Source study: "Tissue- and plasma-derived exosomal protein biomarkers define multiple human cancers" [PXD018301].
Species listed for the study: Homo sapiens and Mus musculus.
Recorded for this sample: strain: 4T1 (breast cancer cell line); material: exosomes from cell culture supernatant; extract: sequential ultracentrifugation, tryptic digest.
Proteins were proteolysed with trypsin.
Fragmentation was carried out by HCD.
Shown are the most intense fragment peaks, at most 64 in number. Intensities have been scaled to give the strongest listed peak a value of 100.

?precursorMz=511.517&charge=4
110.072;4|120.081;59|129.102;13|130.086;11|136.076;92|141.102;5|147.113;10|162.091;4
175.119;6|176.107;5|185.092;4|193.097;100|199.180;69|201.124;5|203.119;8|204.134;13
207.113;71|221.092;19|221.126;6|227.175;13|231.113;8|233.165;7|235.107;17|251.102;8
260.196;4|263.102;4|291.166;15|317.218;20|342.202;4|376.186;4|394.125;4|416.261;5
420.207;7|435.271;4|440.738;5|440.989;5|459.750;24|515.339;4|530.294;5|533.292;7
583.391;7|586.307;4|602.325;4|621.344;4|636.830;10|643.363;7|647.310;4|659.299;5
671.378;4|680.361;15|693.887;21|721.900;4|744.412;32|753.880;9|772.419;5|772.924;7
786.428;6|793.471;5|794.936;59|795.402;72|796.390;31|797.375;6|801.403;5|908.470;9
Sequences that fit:
#1 GYSFTTTAERE[Carbamidomethyl]IVRDIK (prob. 10%)
#2 GYSFTTTAEREIVRD[Carbamidomethyl]IK (prob. 10%)
#3 GYSFTTTAE[Carbamidomethyl]REIVRDIK (prob. 10%)
The doubt is over which residue is modified.
Interpreted peaks under the best match:
120.081  F immonium
129.102  y1-H2O
130.086  y1-NH3
136.076  Y immonium
147.113  y1
193.097  a2
207.113  SF-CO internal
221.092  b2
235.107  SF internal
251.102  YS internal
260.196  y2
530.294  y13+++
643.363  y10++
693.887  y11++
744.412  y12++
786.428  y13-NH3++
794.936  y13++